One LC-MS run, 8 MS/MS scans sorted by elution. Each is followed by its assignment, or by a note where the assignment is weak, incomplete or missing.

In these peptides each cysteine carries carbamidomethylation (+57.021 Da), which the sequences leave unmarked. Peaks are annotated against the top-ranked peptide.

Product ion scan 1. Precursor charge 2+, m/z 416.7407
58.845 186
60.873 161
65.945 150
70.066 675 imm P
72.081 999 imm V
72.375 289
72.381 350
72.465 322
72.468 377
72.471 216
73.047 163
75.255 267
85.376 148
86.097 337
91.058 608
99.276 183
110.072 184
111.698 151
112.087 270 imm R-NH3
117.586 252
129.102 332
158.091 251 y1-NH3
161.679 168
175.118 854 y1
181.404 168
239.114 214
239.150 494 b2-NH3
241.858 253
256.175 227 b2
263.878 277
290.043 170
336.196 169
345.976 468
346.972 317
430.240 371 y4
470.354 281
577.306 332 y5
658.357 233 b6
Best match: VRFPGTR, probability 0.90
Formula: C37H61N13O9
Precursor error: -5.6 ppm
Matched intensity: 40%
From protein: Putative Glyoxalase (NITMOv2_4632, A0A0K2GJ78)

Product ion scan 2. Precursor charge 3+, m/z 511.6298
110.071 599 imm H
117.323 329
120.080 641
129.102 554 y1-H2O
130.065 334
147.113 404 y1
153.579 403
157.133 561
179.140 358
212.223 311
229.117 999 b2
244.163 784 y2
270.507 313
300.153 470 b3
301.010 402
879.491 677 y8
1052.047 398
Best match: IDAILQSHLGQLPK, probability 0.90
Formula: C69H117N19O20
Precursor error: -3.0 ppm
Matched intensity: 53%
From protein: histidine kinase (NITMOv2_3002, A0A0K2GFP7)

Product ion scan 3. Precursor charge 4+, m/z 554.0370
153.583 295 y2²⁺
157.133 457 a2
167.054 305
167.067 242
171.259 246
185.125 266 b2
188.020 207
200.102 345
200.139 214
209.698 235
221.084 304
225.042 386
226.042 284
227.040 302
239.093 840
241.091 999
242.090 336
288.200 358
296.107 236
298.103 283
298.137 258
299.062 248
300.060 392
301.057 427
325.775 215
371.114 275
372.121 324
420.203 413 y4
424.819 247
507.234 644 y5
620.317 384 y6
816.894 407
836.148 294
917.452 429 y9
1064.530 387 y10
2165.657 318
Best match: LAQVGLGGMGHKFPAELSGGMR, probability 0.90
Formula: C96H157N29O27S2
Precursor error: -2.5 ppm
Matched intensity: 26%
From protein: Toluene transporter subunit: ATP-binding component of ABC superfamily (yrbF, A0A0K2G874)

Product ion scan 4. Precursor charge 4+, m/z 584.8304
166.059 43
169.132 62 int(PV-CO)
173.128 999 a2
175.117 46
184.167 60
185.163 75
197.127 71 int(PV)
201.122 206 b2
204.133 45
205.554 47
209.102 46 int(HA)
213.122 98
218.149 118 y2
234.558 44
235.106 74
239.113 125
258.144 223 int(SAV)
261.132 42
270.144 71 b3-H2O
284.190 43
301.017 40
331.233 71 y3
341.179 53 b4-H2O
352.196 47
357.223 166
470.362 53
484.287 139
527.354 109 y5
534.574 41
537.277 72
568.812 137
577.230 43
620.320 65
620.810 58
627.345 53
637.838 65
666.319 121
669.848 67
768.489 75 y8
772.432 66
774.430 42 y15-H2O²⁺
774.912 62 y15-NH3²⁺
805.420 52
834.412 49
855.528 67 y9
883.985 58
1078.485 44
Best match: SLSAVLLSHAHIDHSGALPVLAK, probability 0.90
Formula: C105H174N30O30
Precursor error: -3.7 ppm
Matched intensity: 51%
From protein: Putative RNA-metabolising metallo-beta-lactamase (NITMOv2_0242, A0A0K2G6T0)

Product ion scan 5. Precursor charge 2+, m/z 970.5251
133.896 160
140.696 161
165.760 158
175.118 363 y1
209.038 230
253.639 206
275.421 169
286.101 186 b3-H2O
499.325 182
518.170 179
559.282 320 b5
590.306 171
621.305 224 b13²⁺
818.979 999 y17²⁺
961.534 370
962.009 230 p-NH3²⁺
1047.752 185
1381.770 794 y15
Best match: SSEVRPGETVGAALAALGVR, probability 0.60

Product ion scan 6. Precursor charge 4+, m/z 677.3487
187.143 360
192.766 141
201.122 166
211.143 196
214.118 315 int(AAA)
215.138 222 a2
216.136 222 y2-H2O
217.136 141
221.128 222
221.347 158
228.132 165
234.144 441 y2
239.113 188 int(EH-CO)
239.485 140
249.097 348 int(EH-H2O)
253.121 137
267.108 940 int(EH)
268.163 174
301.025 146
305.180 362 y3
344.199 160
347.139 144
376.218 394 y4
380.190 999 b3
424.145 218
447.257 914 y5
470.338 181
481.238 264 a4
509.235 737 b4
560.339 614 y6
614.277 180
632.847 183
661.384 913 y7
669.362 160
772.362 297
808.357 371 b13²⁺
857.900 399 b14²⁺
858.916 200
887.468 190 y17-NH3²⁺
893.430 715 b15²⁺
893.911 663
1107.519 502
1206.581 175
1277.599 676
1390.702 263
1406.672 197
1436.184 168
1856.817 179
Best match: IEHEPFYAEVRDEVALFTIAAASK, probability 0.90
Formula: C124H188N30O38
Precursor error: -1.6 ppm
Matched intensity: 59%
From protein: Protein CbbQ (cbbQ, A0A0K2GIM7)

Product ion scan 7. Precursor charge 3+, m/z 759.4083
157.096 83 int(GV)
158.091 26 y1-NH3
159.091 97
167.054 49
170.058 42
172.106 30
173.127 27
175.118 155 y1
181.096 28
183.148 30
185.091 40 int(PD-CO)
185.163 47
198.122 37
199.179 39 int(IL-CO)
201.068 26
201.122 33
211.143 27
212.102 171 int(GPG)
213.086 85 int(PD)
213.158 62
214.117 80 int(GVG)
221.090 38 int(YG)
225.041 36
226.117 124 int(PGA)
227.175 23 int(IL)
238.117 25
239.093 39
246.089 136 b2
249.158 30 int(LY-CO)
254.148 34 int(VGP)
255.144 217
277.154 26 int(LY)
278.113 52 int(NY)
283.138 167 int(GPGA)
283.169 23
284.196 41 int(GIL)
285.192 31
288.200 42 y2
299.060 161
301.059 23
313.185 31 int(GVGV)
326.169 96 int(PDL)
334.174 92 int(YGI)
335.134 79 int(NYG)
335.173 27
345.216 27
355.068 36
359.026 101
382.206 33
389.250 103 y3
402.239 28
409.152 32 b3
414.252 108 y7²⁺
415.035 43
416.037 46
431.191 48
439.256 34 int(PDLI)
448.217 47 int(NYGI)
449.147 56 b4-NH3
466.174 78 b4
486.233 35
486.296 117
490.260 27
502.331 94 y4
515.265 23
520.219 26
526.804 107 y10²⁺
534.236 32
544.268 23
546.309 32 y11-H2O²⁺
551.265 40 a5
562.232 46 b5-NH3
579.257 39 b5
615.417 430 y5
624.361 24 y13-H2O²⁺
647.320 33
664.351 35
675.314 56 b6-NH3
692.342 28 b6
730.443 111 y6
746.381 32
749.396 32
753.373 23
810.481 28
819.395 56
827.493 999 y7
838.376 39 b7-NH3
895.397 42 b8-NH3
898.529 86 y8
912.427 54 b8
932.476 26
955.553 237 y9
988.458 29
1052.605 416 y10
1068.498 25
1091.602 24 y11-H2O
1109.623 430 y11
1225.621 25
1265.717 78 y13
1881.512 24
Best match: MNYGILYGVGVGPGAPDLITLR, probability 0.99
Formula: C104H166N26O29S
Precursor error: -0.2 ppm
Matched intensity: 72%
From protein: Precorrin-2 C(20)-methyltransferase (cobI, A0A0K2GAM2)

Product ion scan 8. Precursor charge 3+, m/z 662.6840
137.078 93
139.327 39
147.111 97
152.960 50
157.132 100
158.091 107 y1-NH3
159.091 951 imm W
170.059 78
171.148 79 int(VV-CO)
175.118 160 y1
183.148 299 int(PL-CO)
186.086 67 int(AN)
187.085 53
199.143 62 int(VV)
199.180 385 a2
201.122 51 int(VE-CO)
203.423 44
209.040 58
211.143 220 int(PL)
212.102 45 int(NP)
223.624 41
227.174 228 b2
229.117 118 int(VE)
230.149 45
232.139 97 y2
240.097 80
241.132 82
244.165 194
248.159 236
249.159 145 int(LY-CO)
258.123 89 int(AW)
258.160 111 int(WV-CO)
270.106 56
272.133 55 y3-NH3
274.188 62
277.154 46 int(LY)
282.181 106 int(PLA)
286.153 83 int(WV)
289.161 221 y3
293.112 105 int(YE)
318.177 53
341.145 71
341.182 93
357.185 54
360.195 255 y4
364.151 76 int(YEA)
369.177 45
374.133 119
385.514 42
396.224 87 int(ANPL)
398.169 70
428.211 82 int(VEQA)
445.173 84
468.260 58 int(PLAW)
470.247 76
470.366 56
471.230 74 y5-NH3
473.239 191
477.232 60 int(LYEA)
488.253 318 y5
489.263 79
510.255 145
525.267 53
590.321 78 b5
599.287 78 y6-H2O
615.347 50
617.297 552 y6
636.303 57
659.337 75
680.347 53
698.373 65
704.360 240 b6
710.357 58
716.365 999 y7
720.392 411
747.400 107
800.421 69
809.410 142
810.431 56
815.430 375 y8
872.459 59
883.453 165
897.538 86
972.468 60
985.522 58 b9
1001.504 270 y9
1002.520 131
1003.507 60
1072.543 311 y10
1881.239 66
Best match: LLYEANPLAWVVEQAGGR, probability 0.99
Formula: C91H140N24O26
Precursor error: -3.5 ppm
Matched intensity: 64%
From protein: Fructose-1,6-bisphosphatase class 1 (fbp, A0A0K2GFZ5)

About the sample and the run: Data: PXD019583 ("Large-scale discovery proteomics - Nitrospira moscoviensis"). Sample: Nitrospira moscoviensis. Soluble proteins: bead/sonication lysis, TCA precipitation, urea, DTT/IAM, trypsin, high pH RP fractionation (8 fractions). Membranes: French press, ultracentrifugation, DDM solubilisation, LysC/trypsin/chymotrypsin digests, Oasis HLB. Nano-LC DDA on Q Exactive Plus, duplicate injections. Recorded for this sample: run type: fraction series; strain: M-1; genome: NZ_CP011801.1; material: cells; medium: NOB mineral salts medium with nitrite; setting: membrane bioreactor, steady state; extract: soluble protein fraction, high pH reversed-phase fractionated; fraction: high pH fraction 7. The peptides result from digestion with trypsin.